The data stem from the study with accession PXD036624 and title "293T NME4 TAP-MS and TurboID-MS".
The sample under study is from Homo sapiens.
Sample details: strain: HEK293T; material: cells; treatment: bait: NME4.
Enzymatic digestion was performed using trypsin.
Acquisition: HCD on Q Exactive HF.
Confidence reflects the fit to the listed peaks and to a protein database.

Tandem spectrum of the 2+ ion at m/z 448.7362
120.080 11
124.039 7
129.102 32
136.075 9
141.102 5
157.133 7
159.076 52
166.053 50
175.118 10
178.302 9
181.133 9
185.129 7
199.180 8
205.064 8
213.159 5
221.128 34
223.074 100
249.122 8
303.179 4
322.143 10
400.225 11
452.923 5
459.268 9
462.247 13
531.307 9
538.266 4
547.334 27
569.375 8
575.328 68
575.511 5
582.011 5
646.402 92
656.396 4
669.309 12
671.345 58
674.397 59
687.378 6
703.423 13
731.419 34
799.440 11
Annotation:
166.053,y1
223.074,y2
322.143,y3
462.247,b4
575.328,b5
674.397,b6
731.419,b7
159.076,y2-CH4SO
205.064,y2-H2O
547.334,a5
646.402,a6
703.423,a7
213.159,int. LV
221.128,int. FT-CO
249.122,int. FT
120.080,immonium F
Possible identities:
1. RGFTLVGM[Oxidation] [very strong]
Chemical formula: C39H65N11O11S
Monoisotopic mass: 895.4586 Da
Intensity explained: 70%
Cleavages seen: 4 of 7
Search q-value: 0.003
From protein: Nucleoside diphosphate kinase, mitochondrial (NME4, O00746)
Position in protein: 64-71
Taxon: Homo sapiens
Measured neutral mass: 895.458 Da
Cleavage: one end was not made by the enzyme
Order not fixed by the main ion series: R1-T4